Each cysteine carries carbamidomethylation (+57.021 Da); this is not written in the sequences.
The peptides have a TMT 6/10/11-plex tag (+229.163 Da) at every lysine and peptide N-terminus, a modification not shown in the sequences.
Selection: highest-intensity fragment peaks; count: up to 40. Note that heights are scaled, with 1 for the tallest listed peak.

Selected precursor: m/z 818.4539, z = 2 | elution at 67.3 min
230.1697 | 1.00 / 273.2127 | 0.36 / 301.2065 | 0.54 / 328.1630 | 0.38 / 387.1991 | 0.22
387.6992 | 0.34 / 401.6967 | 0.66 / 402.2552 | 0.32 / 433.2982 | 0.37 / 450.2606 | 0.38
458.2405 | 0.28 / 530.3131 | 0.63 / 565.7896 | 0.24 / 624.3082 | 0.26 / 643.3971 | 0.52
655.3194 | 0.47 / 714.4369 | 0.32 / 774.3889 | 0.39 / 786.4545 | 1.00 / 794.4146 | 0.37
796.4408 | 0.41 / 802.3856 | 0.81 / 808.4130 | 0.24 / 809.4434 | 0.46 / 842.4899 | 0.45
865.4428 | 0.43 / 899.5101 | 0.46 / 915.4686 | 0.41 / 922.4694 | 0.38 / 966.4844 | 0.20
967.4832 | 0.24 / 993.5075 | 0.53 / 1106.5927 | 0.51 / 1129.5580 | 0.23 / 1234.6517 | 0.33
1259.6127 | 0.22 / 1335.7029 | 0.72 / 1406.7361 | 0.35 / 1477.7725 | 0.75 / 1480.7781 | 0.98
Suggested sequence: ATQLAQGLGYTGAR
Confidence: 0.99
Mods: only the fixed ones; Chemical formula: C68[13C]4H119N20[15N]O22; Calculated monoisotopic mass: 1634.8943 Da; Precursor error: -0.6 ppm; Explained intensity: 46%; Backbone bonds with an ion: 8 of 13; Protein match: Rhodanese domain-containing protein (TSTD1, A0ABI7YFH6); Residues whose order the peaks leave open: G9-R14
Peak identities:
624.3082 → y6
794.4146 → y8
922.4694 → y9
993.5075 → y10
1106.5927 → y11
1234.6517 → y12
1335.7029 → y13
301.2065 → b1
402.2552 → b2
530.3131 → b3
643.3971 → b4
714.4369 → b5
842.4899 → b6
899.5101 → b7
387.1991 → y4-NH3
273.2127 → a1
809.4434 → p-H2O 2+
230.1697 → tag ion

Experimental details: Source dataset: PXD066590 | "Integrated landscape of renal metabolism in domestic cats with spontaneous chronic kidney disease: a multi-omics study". organism=Felis catus. Sample details: material: kidney medulla. For digestion, trypsin was used. The instrument used was Orbitrap Fusion Lumos.